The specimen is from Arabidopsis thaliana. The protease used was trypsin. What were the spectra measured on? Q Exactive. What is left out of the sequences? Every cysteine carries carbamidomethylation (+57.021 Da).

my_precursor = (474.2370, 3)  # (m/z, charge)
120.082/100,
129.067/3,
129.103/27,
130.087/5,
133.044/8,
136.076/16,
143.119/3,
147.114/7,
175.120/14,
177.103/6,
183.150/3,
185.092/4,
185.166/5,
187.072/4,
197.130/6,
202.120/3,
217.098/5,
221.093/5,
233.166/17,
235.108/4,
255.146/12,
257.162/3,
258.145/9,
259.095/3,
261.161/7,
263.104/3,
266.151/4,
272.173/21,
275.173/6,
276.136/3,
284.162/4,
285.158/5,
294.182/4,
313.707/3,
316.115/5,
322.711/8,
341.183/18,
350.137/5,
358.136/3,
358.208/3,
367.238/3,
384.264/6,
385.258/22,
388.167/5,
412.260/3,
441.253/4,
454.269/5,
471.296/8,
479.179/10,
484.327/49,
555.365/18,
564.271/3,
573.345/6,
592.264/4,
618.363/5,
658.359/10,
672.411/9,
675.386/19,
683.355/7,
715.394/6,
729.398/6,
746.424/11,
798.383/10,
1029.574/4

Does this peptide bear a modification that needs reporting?
Negative.

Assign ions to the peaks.
175.12 y1 +R; 272.17 y2 +P; 385.26 y3 +I; 484.33 y4 +V; 555.37 y5 +A; 715.39 y6 +C; 221.09 b2 +YG; 350.14 b3 +E; 479.18 b4 +E; 592.26 b5 +I; 255.15 y2-NH3; 564.27 a5; 316.12 int. GEE; 388.17 int. INC; 133.04 Imm-C(cam); 136.08 Imm-Y

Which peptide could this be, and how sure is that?
1. YGEEINCAVIPR (confidence 0.99)

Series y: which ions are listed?
y1, y2, y3, y4, y5 and y6.

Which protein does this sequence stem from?
Oxalate--CoA ligase (AAE3, Q9SMT7), residues 449 to 460; number of other genes with the same peptide: 2.

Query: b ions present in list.
b2, b3, b4 and b5.

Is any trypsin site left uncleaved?
No, none.